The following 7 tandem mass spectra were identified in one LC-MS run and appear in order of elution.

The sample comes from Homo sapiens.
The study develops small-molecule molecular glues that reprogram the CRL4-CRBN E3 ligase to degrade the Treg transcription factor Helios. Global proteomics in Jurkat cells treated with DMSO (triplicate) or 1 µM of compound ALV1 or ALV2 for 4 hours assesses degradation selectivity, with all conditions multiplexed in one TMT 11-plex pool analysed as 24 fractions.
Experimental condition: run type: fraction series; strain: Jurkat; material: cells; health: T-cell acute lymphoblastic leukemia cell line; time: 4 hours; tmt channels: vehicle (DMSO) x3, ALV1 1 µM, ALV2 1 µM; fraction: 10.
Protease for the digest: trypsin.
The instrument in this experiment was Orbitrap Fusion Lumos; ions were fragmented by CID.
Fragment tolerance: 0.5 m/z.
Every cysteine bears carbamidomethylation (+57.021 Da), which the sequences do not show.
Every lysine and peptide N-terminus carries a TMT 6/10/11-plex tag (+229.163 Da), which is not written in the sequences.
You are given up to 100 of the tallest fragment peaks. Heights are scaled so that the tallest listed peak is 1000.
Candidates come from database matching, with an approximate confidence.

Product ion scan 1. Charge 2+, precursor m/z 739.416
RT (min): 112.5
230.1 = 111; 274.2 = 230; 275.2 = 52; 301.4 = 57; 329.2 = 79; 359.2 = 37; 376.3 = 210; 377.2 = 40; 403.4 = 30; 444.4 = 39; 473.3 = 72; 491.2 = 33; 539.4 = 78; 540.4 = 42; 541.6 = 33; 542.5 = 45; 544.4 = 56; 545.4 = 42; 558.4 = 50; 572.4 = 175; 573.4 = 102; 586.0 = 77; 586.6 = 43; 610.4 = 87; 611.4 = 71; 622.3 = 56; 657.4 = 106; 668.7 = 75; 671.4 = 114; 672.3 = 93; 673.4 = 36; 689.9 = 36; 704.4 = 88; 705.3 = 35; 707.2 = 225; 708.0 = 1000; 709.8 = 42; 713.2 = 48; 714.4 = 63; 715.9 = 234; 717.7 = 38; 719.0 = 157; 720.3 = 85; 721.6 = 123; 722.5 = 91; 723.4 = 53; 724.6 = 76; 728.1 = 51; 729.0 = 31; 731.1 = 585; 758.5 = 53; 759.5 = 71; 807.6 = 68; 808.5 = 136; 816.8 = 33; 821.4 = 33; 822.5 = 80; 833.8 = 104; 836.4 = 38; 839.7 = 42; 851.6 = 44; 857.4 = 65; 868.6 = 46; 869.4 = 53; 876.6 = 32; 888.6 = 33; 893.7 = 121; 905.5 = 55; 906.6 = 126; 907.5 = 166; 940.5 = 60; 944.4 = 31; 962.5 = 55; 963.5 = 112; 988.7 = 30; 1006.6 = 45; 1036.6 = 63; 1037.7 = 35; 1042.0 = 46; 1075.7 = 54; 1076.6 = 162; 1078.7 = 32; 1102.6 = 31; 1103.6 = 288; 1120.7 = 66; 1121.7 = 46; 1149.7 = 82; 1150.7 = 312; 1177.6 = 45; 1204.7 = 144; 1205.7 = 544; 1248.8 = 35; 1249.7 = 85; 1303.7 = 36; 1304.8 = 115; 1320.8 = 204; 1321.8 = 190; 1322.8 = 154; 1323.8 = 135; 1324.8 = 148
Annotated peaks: {"y2": 274.2, "y3": 403.4, "y5": 573.4, "y6": 720.3, "y8": 906.6, "y10": 1149.7, "b1": 329.2, "b3": 572.4, "b4": 671.4, "b5": 758.5, "b6": 905.5, "b7": 962.5, "b8": 1075.7, "b9": 1204.7, "b10": 1303.7, "a1": 301.4, "a3": 544.4}
Peptide: VNEVSFGIEVR
Reliability: confident
Intensity explained: 15%
Bond coverage: 9 of 10

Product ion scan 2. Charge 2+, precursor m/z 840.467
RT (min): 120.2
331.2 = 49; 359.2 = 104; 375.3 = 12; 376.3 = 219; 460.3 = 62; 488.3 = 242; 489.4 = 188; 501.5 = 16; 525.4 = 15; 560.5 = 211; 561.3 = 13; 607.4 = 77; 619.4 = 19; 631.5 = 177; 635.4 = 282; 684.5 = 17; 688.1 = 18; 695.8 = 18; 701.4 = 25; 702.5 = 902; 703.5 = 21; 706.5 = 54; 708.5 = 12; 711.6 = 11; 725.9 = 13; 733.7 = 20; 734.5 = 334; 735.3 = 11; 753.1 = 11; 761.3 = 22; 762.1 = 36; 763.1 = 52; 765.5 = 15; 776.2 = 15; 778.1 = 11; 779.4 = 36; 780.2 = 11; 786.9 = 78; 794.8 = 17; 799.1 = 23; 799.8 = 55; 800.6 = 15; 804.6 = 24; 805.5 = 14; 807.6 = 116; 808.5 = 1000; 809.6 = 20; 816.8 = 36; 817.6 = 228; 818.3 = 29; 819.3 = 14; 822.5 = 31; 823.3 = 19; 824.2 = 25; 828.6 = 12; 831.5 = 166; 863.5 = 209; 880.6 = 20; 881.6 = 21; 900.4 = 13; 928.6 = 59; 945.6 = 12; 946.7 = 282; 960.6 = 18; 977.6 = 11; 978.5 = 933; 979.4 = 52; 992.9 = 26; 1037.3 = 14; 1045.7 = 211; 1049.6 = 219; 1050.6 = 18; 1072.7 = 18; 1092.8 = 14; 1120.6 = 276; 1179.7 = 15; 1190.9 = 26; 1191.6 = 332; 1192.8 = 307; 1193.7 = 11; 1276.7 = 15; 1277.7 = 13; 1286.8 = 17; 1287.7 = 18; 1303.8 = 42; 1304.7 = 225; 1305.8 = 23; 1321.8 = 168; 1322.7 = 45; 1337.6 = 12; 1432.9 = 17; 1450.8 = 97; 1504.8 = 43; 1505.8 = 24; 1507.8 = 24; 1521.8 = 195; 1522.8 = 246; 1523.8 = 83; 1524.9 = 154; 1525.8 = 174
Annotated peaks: {"y1": 376.3, "y2": 489.4, "y3": 560.5, "y4": 631.5, "y5": 702.5, "y6": 817.6, "y7": 946.7, "y8": 1045.7, "y9": 1192.8, "y10": 1321.8, "b1": 359.2, "b2": 488.3, "b3": 635.4, "b4": 734.5, "b5": 863.5, "b6": 978.5, "b7": 1049.6, "b8": 1120.6, "b9": 1191.6, "b10": 1304.7, "y7-H2O": 928.6, "y10-H2O": 1303.8, "a1": 331.2, "a2": 460.3, "a3": 607.4, "a4": 706.5, "p-H2O++": 831.5, "y3 iso1": 561.3, "y5 iso1": 703.5, "b4 iso1": 735.3, "b6 iso1": 979.4, "b7 iso1": 1050.6, "y9 iso1": 1193.7, "b10 iso1": 1305.8, "y10 iso1": 1322.7}
Peptide: EEFVEDAAALK
Reliability: confident
Intensity explained: 67%
Bond coverage: 10 of 10

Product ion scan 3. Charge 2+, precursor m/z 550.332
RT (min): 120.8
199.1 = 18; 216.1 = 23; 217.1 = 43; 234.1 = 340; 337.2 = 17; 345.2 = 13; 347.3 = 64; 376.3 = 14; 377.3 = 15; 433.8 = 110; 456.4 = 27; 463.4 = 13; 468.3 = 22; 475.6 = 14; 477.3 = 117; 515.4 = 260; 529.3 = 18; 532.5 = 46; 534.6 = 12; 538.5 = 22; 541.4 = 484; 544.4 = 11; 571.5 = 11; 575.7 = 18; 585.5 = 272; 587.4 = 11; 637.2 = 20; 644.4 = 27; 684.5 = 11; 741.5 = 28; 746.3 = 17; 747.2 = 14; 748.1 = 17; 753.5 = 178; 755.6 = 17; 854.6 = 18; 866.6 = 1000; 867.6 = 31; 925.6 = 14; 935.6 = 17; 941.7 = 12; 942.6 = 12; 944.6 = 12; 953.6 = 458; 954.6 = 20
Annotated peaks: {"y2": 234.1, "y3": 347.3, "y5": 515.4, "y6": 644.4, "b2": 456.4, "b3": 585.5, "b5": 753.5, "b6": 866.6, "b7": 953.6, "y2-H2O": 216.1, "y2-NH3": 217.1, "p-H2O++": 541.4, "b6 iso1": 867.6, "b7 iso1": 954.6}
Peptide: LLEPALSQ
Reliability: confident
Intensity explained: 82%
Bond coverage: 5 of 7

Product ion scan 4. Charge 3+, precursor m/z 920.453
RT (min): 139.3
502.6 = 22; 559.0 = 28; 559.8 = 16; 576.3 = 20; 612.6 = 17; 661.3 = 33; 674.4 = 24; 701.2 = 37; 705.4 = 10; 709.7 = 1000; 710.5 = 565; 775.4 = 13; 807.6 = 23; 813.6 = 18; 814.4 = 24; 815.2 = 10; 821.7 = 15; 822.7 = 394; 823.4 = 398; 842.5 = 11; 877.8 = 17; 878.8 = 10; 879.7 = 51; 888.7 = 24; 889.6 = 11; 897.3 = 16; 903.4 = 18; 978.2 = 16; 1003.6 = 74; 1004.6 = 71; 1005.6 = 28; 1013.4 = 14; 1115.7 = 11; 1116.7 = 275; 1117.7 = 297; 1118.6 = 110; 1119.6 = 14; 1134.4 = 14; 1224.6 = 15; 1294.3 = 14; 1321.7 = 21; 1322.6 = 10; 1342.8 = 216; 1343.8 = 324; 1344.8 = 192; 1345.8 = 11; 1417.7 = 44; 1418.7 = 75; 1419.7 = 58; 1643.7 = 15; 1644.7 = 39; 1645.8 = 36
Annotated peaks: {"y12": 1417.7, "y12++": 709.7, "y14++": 822.7, "b4": 674.4, "b6": 888.7, "b7": 1003.6, "b8": 1116.7, "b8++": 559.0, "b10": 1342.8, "b6 iso1": 889.6}
Peptide: SDIETLDIPEPPPNSGYECQLR
Reliability: fairly confident
Intensity explained: 43%
Bond coverage: 5 of 21

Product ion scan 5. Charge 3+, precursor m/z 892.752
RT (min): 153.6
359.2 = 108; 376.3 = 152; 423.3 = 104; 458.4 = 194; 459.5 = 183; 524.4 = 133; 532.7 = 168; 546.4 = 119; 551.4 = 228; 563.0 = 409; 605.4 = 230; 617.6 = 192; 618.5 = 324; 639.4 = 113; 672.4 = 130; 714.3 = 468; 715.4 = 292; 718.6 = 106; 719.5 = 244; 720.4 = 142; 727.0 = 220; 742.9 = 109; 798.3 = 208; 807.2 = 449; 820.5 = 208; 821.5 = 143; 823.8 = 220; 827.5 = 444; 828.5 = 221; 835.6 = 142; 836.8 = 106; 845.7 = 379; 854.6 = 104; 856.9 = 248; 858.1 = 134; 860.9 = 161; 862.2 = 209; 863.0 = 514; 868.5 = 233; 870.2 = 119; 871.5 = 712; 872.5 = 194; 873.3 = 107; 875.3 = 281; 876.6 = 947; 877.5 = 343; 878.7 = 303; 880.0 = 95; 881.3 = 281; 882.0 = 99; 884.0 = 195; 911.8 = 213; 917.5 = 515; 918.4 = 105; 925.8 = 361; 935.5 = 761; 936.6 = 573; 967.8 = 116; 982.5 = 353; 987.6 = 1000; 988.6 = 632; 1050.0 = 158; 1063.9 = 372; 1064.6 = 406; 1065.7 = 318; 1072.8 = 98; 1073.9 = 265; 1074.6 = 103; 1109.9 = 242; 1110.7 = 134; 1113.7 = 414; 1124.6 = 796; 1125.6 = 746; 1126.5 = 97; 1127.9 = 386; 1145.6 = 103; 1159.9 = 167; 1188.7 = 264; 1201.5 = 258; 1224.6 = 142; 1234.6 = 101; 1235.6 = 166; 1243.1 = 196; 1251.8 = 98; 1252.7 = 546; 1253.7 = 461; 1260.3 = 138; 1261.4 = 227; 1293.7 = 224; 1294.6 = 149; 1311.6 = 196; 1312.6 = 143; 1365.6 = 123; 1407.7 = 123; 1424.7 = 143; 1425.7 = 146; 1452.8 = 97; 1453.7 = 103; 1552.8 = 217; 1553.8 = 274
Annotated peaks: {"y3": 423.3, "y4": 551.4, "y5": 714.3, "y6": 827.5, "y7": 987.6, "y8": 1124.6, "y8++": 563.0, "y9": 1252.7, "y10": 1365.6, "y11": 1452.8, "y11++": 727.0, "y12++": 807.2, "y13++": 871.5, "y18++": 1159.9, "b1": 359.2, "b2": 458.4, "b3": 605.4, "b4": 719.5, "b5": 820.5, "b6": 935.5, "b7": 1064.6, "b8": 1224.6, "b9": 1311.6, "b10": 1424.7, "b11": 1552.8, "b12++": 845.7, "b13++": 925.8, "b15++": 1063.9, "b16++": 1127.9, "b18++": 1251.8, "y9-NH3": 1235.6, "b6-H2O": 917.5, "b4 iso1": 720.4, "b5 iso1": 821.5, "y6 iso1": 828.5, "b6-H2O iso1": 918.4, "b6 iso1": 936.6, "y7 iso1": 988.6, "b7 iso1": 1065.7, "y9 iso1": 1253.7, "b9 iso1": 1312.6, "b10 iso1": 1425.7, "y11 iso1": 1453.7}
Peptide: EVFNTDECSIQHCLYQFTR
Reliability: confident
Intensity explained: 53%
Bond coverage: 17 of 18

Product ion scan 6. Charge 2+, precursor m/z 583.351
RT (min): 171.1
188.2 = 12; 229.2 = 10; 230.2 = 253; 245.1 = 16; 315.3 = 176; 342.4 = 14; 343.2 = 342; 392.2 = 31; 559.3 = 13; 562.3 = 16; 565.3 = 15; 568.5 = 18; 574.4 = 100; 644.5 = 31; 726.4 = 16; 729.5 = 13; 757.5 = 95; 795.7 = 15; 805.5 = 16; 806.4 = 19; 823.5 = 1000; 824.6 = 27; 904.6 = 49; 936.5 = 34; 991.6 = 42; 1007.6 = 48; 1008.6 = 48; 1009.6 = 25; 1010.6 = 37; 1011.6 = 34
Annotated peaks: {"y7": 823.5, "b1": 343.2, "b4": 644.5, "b5": 757.5, "b6": 904.6, "b7": 991.6, "y3-NH3": 392.2, "y7-H2O": 805.5, "a1": 315.3, "p-H2O++": 574.4, "y7 iso1": 824.6}
Peptide: IPFGIFSR
Reliability: confident
Intensity explained: 74%
Bond coverage: 5 of 7

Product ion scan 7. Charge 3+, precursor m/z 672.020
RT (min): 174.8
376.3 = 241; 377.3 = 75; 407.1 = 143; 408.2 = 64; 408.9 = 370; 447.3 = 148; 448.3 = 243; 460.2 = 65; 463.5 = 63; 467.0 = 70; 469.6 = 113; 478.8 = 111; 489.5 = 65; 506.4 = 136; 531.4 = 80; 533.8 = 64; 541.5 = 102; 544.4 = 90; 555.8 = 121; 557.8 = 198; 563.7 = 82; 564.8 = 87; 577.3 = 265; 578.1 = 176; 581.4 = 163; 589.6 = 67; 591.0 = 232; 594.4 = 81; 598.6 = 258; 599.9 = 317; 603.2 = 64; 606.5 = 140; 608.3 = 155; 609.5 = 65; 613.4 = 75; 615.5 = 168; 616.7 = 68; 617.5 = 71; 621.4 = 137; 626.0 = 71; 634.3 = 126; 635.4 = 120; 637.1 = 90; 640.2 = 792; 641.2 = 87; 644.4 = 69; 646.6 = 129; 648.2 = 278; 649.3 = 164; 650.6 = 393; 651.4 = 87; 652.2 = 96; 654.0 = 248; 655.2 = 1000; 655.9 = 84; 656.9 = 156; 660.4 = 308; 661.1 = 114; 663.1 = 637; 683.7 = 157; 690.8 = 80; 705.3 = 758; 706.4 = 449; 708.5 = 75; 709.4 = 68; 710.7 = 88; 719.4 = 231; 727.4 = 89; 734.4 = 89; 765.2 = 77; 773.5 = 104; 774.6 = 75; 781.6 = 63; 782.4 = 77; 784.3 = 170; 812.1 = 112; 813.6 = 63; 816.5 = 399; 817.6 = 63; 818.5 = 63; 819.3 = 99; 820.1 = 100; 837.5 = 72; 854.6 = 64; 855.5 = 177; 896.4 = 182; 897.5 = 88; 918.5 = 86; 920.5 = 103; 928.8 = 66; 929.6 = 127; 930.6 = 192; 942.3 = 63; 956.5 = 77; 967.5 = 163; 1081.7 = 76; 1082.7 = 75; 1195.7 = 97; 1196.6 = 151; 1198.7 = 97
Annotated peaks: {"y7": 719.4, "y8": 816.5, "y8++": 408.9, "y15++": 819.3, "b5": 855.5, "b6": 956.5, "b8": 1198.7, "b8++": 599.9, "b15++": 920.5, "b5-H2O": 837.5, "b8-H2O++": 591.0, "y8 iso1": 817.6}
Peptide: FM[Oxidation]LFATQNPPGLYGGR
Reliability: fairly confident
Intensity explained: 14%
Bond coverage: 6 of 15